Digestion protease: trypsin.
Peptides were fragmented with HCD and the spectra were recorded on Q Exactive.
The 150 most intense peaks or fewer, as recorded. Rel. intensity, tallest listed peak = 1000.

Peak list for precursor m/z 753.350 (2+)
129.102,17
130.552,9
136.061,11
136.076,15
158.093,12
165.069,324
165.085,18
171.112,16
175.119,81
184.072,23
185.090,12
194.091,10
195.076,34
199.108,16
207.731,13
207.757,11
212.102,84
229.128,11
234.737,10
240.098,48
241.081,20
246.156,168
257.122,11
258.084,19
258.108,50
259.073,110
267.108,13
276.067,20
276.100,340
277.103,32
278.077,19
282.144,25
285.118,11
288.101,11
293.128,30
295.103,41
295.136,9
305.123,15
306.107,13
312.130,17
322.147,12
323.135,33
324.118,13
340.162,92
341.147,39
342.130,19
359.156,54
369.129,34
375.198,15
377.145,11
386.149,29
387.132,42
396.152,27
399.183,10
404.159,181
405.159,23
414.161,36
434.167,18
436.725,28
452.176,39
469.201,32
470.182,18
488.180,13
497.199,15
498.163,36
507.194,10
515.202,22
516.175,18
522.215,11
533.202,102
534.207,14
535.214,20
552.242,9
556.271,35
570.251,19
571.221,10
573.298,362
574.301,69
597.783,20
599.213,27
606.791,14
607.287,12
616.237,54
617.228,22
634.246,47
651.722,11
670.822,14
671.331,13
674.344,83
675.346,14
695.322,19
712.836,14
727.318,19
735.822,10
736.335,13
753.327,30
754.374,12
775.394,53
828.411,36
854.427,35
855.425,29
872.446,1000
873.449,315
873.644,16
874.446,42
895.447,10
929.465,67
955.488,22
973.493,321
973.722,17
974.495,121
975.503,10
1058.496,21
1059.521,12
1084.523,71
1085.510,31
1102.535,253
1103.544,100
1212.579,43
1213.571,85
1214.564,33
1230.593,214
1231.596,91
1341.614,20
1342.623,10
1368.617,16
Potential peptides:
1) M[Oxidation]QQETPTTPTEAR, probability 99%
Elemental formula: C60H100N18O25S | Theoretical neutral mass: 1504.6828 Da | Intensity explained: 77% | Bonds covered: 10 of 12 | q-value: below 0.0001 | Measured neutral mass: 1504.685 Da
Explained peaks:
158.093 → y1-NH3+
171.112 → internal-TP-CO
175.119 → y1+
199.108 → internal-TP
212.102 → b2-CH4SO+
229.128 → y2-NH3+
240.098 → internal-QE-H2O
246.156 → y2+
257.122 → internal-QQ
258.108 → internal-QE
259.073 → b2-NH3+
276.100 → b2+
277.103 → b2+ M+1
340.162 → b3-CH4SO+
341.147 → internal-QET-H2O
359.156 → internal-QET
375.198 → y3+
386.149 → b3-H2O+
387.132 → b3-NH3+
404.159 → b3+
405.159 → b3+ M+1
436.725 → y8++
469.201 → b4-CH4SO+
516.175 → b4-NH3+
533.202 → b4+
534.207 → b4+ M+1
556.271 → y5-NH3+
570.251 → b5-CH4SO+
573.298 → y5+
574.301 → y5+ M+1
606.791 → y11-H2O++
607.287 → y11-H2O++ M+1
616.237 → b5-H2O+
617.228 → b5-NH3+
634.246 → b5+
670.822 → y12-H2O++
674.344 → y6+
675.346 → y6+ M+1
775.394 → y7+
854.427 → y8-H2O+
855.425 → y8-H2O+ M+1
872.446 → y8+
873.449 → y8+ M+1
874.446 → y8+ M+2
955.488 → y9-H2O+
973.493 → y9+
974.495 → y9+ M+1
975.503 → y9+ M+2
1084.523 → y10-H2O+
1085.510 → y10-NH3+
1102.535 → y10+
1103.544 → y10+ M+1
1212.579 → y11-H2O+
1213.571 → y11-NH3+
1214.564 → y11-NH3+ M+1
1230.593 → y11+
1231.596 → y11+ M+1
1341.614 → y12-NH3+
1342.623 → y12-NH3+ M+1